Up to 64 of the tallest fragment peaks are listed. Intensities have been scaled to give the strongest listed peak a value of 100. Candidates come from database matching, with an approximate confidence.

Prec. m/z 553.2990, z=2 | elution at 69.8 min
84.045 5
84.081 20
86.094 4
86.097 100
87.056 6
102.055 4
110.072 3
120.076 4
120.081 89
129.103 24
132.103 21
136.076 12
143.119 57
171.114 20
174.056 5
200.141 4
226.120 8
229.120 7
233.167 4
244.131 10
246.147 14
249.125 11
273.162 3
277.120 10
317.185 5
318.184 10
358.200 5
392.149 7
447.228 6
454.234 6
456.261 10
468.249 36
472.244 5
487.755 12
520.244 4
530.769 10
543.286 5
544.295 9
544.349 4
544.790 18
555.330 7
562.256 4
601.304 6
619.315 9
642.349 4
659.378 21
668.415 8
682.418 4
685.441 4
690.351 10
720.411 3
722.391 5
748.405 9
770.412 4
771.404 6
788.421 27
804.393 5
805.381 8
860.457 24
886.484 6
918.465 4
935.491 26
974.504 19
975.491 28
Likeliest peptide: GLFEDKVANI
Certainty: confident, 99%
Molecular formula: C50H80N12O16 | Calculated mass: 1104.5815 Da | Share of listed intensity explained: 75% | Cleavages seen: 8 of 9 | Protein: Dolichyl pyrophosphate Man9GlcNAc2 alpha-1,3-glucosyltransferase (ALG6, Q9Y672) | Position in protein: 269-278 | Precursor neutral mass: 1104.583 Da
Peaks accounted for:
m/z 84.05: imm(E-H2O)
m/z 84.08: imm(K-NH3)
m/z 86.10: imm(L/I)
m/z 87.06: imm(N)
m/z 102.06: imm(E)
m/z 120.08: imm(F)
m/z 132.10: y1
m/z 143.12: a2
m/z 171.11: b2
m/z 229.12: y2-NH3
m/z 244.13: int DK
m/z 246.15: y2
m/z 249.13: int FE-CO
m/z 277.12: int FE
m/z 317.19: y3
m/z 318.18: b3
m/z 392.15: int FED
m/z 447.23: b4
m/z 468.25: y8 2+
m/z 472.24: int EDKV
m/z 487.76: b9 2+
m/z 520.24: int FEDK
m/z 544.30: precursor-H2O 2+
m/z 544.35: y5
m/z 544.79: precursor-NH3 2+
m/z 562.26: b5
m/z 642.35: y6-NH3
m/z 659.38: y6
m/z 690.35: b6
m/z 770.41: y7-H2O
m/z 771.40: b7-H2O
m/z 788.42: y7
m/z 860.46: b8
m/z 918.47: y8-NH3
m/z 935.49: y8
m/z 974.50: b9

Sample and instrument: Sampled organism(s): Homo sapiens. Conditions of this sample: run type: fraction series; strain: SK-N-MC expressing HLA-A*02:01; material: cells; health: Ewing sarcoma; treatment: interferon gamma; dose: 100 IU/mL; time: 24 h; extract: HLA class I peptides (bb7.2 immunoprecipitation); fraction: 3. No protease step here; the peptides were measured undigested. Which instrument and fragmentation? Orbitrap Fusion and HCD.